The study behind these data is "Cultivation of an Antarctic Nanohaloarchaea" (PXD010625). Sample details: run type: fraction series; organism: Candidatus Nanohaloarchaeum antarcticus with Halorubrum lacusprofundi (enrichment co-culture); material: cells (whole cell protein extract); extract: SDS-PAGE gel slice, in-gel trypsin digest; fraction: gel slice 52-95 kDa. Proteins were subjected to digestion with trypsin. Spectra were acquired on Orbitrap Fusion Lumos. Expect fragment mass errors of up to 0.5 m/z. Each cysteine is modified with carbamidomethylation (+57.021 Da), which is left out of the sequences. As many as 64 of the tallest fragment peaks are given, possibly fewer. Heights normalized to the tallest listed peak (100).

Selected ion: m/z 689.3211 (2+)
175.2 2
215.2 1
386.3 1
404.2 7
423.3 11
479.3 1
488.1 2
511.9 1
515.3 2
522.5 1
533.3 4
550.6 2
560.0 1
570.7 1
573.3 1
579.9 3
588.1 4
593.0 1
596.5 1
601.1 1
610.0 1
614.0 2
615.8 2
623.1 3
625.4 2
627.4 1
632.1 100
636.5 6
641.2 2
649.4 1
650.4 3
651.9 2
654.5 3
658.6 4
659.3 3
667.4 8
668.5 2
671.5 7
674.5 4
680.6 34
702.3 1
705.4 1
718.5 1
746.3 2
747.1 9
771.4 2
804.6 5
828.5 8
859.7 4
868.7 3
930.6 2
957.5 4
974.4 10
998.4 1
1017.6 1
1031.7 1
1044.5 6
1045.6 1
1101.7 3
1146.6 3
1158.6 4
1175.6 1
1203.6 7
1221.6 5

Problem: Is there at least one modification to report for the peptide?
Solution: No.

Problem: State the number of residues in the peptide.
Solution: A total of 14 residues.

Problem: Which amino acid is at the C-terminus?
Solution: Arginine [R].

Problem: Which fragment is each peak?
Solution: 533.3 is y5; 632.1 is y13++; 746.3 is b8; 1146.6 is b12; 1203.6 is b13 +G; 828.5 is y8-NH3; 1044.5 is y10-NH3; 1101.7 is y11-NH3; 1158.6 is y12-NH3; 423.3 is y8++ or b9++; 974.4 is b10 or y9; 680.6 is precursor-H2O++

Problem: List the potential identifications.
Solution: DSGGSEGRVEATGR
Match confidence: confident

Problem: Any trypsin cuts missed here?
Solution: Yes; the enzyme missed 1, after R8.

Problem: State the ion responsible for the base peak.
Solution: What appears at m/z 632.1 is y13++, namely the last 13 residues (SGGSEGRVEATGR), charge 2+.